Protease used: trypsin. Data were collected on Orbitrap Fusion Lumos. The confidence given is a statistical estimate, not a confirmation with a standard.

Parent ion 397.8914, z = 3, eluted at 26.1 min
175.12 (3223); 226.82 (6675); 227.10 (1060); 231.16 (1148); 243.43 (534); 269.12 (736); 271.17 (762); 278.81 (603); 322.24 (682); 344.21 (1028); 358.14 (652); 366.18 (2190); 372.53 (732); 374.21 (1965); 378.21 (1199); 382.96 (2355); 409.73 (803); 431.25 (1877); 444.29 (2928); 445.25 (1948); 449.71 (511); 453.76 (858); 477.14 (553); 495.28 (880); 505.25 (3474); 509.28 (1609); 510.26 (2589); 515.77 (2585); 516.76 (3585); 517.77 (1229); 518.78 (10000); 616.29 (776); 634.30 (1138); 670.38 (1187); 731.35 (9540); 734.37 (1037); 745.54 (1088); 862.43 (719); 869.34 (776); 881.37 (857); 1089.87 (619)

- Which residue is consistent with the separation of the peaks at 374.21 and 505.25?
  With a residue mass of 131.04, methionine (M) matches the gap of 131.04.

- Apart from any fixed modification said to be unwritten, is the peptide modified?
  Yes; a TMTpro tag on the N-terminus.

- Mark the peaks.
  175.12 = y1, 374.21 = y3, 505.25 = y4, 634.30 = y5, 731.35 = y6, 366.18 = y6 2+, 231.16 = b1 2+, 344.21 = b3 2+, 409.73 = b4 2+, 445.25 = b5 2+, 509.28 = b6 2+, 616.29 = y5-H2O, 271.17 = b2-NH3 2+, 670.38 = b3-NH3, 358.14 = int PEM

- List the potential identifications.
  [TMTpro]-RPEMAQR
Confidence: almost certain, 99%